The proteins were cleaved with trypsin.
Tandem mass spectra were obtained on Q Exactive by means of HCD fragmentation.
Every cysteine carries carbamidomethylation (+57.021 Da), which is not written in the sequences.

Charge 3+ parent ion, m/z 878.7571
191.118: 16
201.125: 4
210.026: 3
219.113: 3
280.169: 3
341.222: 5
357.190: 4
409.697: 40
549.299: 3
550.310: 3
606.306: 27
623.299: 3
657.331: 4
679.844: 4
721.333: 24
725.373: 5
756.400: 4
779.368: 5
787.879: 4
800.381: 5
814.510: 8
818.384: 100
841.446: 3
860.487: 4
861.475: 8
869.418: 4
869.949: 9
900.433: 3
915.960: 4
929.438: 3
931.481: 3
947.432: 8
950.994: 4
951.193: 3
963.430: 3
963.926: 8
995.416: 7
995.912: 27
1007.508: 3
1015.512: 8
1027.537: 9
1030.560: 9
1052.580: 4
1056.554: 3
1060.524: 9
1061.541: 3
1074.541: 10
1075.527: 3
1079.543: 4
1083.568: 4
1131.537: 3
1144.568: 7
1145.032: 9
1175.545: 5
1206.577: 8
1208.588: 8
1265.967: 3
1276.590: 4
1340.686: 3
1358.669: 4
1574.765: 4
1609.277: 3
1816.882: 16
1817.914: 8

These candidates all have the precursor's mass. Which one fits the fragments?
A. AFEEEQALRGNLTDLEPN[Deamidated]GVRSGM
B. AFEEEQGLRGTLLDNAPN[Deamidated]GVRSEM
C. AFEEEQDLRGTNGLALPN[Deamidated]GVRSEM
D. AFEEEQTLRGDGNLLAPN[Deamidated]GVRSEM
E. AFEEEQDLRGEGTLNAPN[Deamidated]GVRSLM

Choice A, AFEEEQALRGNLTDLEPN[Deamidated]GVRSGM. Matched ions (b and y): 20 for A, 7 for B, 9 for C, 8 for D and 6 for E.

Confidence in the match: 0.98
Fragment matches: 818.384 -> y8, 409.697 -> y8 2+, 606.306 -> y6, 721.333 -> y7, 191.118 -> a2, 1816.882 -> b16, 1074.541 -> b9, 1060.524 -> y10, 947.432 -> y9, 1208.588 -> y22 2+, 800.381 -> y8-H2O, 1175.545 -> y11, 779.368 -> b14-NH3 2+, 679.844 -> b12 2+, 1574.765 -> b14, 1079.543 -> y20 2+, 1358.669 -> b12, 1276.590 -> y12, 787.879 -> b14 2+, 950.994 -> y18 2+, 219.113 -> b2, 900.433 -> b16-NH3 2+, 1340.686 -> b12-H2O, 623.299 -> b11 2+, 1131.537 -> b10